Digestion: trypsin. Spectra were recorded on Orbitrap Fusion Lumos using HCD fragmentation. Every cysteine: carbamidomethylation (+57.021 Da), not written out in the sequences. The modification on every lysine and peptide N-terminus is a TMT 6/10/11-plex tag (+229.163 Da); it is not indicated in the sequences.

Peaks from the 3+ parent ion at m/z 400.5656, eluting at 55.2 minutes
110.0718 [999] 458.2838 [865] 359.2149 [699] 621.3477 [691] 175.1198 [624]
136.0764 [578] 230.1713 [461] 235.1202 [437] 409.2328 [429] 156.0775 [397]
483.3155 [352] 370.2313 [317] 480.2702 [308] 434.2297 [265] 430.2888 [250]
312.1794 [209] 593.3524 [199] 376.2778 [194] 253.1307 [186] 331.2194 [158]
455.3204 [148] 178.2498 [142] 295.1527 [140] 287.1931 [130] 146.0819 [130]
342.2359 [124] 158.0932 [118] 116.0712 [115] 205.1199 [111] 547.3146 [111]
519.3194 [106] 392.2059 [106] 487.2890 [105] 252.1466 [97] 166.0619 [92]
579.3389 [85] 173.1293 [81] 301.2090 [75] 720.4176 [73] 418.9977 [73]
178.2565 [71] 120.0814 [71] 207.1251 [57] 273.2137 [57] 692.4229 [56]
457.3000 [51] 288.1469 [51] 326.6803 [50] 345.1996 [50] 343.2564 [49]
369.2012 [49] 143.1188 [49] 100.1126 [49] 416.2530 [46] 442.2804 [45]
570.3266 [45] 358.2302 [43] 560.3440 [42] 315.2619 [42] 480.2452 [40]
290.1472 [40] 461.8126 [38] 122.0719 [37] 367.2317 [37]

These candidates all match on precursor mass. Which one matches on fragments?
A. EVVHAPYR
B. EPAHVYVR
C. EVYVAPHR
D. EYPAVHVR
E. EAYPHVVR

Answer C: EVYVAPHR. The counts of b and y ions that match are 3 for A, 2 for B, 10 for C, 2 for D and 2 for E.

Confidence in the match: firm, 99%
Peak labels:
- imm H, 110.0718
- b(2), 458.2838
- b(1), 359.2149
- b(3), 621.3477
- y(1), 175.1198
- imm Y, 136.0764
- tag ion, 230.1713
- int(PH), 235.1202
- y(3), 409.2328
- y(4), 480.2702
- a(2), 430.2888
- y(2), 312.1794
- a(3), 593.3524
- a(1), 331.2194
- y(2)-NH3, 295.1527
- y(1)-NH3, 158.0932
- y(3)^2, 205.1199
- y(3)-NH3, 392.2059
- y(5), 579.3389
- b(4), 720.4176
- int(PH-CO), 207.1251
- a(4), 692.4229